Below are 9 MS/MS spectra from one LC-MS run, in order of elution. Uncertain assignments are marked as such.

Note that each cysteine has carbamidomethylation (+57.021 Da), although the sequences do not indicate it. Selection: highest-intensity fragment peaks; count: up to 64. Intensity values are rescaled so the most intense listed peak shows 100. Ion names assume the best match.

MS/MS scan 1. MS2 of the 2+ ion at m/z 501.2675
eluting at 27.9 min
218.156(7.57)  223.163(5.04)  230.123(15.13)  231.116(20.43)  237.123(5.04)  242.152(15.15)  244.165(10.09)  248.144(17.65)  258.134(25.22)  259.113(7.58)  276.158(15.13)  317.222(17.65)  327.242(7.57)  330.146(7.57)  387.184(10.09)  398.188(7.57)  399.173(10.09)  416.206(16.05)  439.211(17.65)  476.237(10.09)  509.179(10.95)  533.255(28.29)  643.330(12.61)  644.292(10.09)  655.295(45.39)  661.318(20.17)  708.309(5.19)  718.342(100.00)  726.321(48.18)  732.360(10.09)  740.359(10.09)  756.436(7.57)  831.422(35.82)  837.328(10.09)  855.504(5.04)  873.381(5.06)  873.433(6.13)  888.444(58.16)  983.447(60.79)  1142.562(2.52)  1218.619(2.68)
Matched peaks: 276.16 -> y2, 476.24 -> y4, 533.26 -> y5, 661.32 -> y6, 718.34 -> y7, 831.42 -> y8, 416.21 -> y8^2, 888.44 -> y9, 387.18 -> y3-H2O, 644.29 -> y6-NH3
Leading candidate: LGLGQGAEEK (0.99)

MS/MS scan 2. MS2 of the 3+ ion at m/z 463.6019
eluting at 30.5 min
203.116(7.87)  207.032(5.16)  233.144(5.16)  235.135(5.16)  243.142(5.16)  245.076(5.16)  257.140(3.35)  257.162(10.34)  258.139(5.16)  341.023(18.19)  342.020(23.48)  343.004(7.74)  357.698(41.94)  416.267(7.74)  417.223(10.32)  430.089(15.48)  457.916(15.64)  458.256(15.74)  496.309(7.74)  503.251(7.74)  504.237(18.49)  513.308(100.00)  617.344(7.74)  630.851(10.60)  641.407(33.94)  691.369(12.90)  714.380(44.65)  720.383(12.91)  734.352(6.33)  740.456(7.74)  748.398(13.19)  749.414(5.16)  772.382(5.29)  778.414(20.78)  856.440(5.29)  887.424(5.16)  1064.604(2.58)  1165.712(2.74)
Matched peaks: 416.27 -> y3, 513.31 -> y4, 257.16 -> y4^2, 641.41 -> y5, 630.85 -> y10^2, 748.40 -> b6
Leading candidate: KEDLYVKPIQR (0.90)

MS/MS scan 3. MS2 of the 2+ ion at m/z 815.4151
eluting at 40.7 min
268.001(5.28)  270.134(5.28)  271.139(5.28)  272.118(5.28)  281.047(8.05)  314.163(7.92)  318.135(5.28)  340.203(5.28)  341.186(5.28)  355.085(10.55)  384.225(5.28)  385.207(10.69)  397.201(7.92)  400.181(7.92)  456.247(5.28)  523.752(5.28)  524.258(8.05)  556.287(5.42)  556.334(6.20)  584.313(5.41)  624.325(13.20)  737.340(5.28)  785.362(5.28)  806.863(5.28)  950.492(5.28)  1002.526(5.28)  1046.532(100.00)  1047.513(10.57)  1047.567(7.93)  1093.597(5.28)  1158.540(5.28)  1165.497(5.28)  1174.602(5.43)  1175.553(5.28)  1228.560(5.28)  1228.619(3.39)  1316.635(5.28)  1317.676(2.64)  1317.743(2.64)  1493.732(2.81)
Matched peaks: 1046.53 -> y10, 1174.60 -> y11, 1316.64 -> y13, 385.21 -> b4, 456.25 -> b5, 584.31 -> b6, 1228.62 -> y12-NH3, 271.14 -> AAQ internal, 384.23 -> IAAQ internal
Leading candidate: AEIAAQPPVEGSYAAR (0.90)

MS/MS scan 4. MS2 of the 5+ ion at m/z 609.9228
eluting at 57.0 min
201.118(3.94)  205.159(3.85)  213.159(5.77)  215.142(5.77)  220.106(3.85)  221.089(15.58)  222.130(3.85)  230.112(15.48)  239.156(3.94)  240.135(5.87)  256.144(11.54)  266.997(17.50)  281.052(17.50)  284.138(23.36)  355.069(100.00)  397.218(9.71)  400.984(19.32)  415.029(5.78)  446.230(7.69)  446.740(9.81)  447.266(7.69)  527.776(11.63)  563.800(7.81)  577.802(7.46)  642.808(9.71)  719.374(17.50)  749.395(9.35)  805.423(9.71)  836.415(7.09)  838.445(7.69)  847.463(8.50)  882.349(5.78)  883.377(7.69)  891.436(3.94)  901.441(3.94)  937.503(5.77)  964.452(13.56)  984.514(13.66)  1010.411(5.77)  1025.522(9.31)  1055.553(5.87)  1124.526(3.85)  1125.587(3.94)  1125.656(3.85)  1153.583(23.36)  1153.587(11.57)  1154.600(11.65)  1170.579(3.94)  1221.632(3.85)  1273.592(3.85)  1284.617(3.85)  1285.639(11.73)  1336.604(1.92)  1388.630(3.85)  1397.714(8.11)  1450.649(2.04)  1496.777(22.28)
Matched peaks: 847.46 -> y7, 984.51 -> y8, 1170.58 -> y10, 1284.62 -> y11, 642.81 -> y11^2, 1397.71 -> y12, 1496.78 -> y13, 805.42 -> y14^2, 230.11 -> b3, 446.23 -> b9^2, 527.78 -> b10^2, 1153.59 -> b11, 1154.60 -> b11 iso1
Leading candidate: TGALKPAHDYVPWIVINGEHTDDLQKK (0.90)

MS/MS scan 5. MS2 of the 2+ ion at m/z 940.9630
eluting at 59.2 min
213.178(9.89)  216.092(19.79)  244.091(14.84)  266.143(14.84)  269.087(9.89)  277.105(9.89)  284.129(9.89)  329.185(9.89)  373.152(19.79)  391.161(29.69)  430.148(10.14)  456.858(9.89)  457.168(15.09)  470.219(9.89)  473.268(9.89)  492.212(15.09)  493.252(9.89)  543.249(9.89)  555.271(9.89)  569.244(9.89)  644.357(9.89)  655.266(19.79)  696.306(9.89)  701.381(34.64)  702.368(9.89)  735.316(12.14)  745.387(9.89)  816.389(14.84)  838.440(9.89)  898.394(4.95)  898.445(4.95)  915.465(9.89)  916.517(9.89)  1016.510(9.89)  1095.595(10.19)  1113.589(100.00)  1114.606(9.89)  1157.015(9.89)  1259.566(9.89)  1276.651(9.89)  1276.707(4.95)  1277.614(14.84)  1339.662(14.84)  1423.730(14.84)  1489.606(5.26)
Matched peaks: 644.36 -> y6, 701.38 -> y7, 915.47 -> y9, 1016.51 -> y10, 1113.59 -> y11, 1276.65 -> y12, 1423.73 -> y13, 329.19 -> b3, 898.45 -> y9-NH3, 373.15 -> NEF-H2O internal, 391.16 -> NEF internal, 492.21 -> TNEF internal
Leading candidate: ITNEFYPTVDGPEGLTK (0.99)

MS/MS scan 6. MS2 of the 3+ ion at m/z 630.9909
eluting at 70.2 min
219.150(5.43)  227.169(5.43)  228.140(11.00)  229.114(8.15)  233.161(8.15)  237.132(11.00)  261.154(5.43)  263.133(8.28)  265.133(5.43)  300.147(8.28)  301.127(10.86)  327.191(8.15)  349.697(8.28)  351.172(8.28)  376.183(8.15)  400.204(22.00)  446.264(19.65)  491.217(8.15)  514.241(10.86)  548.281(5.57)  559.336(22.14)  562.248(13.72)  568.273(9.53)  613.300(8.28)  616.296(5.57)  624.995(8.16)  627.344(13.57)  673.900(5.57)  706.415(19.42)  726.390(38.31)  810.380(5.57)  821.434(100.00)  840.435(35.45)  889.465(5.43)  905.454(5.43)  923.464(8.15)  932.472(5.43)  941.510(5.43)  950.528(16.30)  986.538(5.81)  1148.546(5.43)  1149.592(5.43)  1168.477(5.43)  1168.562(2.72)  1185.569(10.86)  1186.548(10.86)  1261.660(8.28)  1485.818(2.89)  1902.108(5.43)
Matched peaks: 446.26 -> y4, 559.34 -> y5, 706.42 -> y6, 821.43 -> y7, 726.39 -> b6, 840.44 -> b7, 1185.57 -> b10, 932.47 -> y8-H2O, 1148.55 -> y10-NH3, 923.46 -> b8-H2O, 625.00 -> prec-H2O^3, 237.13 -> VH internal, 301.13 -> HY internal, 514.24 -> NVHY internal
Leading candidate: LNVHYVNTEDFLDAIK (0.90)

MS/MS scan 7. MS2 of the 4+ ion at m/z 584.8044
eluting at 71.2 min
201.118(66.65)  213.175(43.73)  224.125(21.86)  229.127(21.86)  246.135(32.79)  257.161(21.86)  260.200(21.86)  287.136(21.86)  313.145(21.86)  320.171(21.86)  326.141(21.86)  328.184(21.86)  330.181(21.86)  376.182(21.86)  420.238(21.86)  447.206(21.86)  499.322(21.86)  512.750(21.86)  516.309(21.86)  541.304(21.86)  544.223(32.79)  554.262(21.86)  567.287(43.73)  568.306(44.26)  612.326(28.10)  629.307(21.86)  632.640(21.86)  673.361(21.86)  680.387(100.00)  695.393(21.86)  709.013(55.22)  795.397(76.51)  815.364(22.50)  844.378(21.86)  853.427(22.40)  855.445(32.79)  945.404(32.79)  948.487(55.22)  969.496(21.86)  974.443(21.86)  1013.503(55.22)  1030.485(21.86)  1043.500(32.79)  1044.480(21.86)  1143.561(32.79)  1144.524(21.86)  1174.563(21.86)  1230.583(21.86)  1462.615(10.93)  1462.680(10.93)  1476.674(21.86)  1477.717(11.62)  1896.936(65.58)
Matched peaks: 260.20 -> y2, 420.24 -> y3, 567.29 -> y4, 680.39 -> y5, 795.40 -> y6, 541.30 -> y9^2, 855.45 -> y14^2, 948.49 -> y15^2, 632.64 -> y15^3, 1030.49 -> b17-NH3^2
Leading candidate: LVVEWELRDDTGKDLFCIK (0.90)

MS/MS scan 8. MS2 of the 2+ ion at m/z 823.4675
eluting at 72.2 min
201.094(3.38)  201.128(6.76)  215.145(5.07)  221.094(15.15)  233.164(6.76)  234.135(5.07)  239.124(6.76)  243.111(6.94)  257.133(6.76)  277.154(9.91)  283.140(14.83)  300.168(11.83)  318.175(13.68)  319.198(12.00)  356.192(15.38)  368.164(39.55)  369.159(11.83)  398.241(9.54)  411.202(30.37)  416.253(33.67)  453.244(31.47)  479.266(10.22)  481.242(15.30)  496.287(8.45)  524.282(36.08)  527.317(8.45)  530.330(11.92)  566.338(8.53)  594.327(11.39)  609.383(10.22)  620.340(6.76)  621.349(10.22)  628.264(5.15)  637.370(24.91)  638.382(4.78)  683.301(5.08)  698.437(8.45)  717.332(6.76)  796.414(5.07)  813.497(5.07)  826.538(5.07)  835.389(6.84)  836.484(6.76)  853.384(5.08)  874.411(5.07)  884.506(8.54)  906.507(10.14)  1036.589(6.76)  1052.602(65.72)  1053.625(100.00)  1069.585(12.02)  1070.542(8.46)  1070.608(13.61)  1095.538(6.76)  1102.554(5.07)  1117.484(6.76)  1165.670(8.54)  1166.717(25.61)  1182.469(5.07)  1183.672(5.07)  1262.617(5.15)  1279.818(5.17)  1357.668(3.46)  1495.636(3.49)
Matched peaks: 319.20 -> y3, 416.25 -> y4, 884.51 -> y8, 1052.60 -> y10, 221.09 -> b2, 368.16 -> b3, 481.24 -> b4, 594.33 -> b5, 398.24 -> y4-H2O, 283.14 -> PAN internal, 356.19 -> NQI internal, 411.20 -> PANQ internal, 524.28 -> PANQI internal, 637.37 -> PANQIL internal
Leading candidate: YGFILPANQILPTAK (0.60); or YGFILPANQIIPTAK (0.35)
The I/L forms fit the peaks equally well.

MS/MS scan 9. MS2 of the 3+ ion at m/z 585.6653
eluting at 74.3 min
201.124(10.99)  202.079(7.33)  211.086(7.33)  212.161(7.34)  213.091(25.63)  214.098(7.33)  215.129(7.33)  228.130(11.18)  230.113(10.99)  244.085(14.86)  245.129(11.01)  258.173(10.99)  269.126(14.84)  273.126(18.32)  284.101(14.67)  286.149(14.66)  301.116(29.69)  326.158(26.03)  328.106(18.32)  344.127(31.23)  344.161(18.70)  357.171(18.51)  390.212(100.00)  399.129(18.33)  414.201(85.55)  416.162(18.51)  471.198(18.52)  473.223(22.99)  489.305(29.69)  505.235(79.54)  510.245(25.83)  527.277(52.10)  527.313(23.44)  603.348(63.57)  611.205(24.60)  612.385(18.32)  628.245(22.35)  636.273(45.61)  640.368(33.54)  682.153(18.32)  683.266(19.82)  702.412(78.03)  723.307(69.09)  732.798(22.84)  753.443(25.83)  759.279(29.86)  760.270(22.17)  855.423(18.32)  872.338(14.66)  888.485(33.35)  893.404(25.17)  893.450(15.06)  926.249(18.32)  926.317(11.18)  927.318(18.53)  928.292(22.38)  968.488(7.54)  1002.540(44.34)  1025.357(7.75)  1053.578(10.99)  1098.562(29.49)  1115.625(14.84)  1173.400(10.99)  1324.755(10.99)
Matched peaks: 489.31 -> y4, 603.35 -> y5, 702.41 -> y6, 888.49 -> y7, 1002.54 -> y8, 1115.63 -> y9, 414.20 -> b4, 527.28 -> b5, 640.37 -> b6, 753.44 -> b7, 1053.58 -> b9, 1324.76 -> y11-NH3, 301.12 -> GDQ internal
Leading candidate: IGDQIIINWVNTQLK (0.99)

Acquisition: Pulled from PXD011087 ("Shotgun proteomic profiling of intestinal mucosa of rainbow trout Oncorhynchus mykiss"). Taxonomy: Oncorhynchus mykiss. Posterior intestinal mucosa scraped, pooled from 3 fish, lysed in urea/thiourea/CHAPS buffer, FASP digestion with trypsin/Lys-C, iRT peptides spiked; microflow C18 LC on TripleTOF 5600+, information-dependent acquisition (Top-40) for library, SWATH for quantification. Experimental condition: material: posterior intestinal mucosa; treatment: Yersinia ruckeri biotype 1 (CSF007-82) bath exposure; time: 3 days post exposure; extract: FASP tryptic digest. For digestion, trypsin was used. The mass spectrometer was TripleTOF 5600.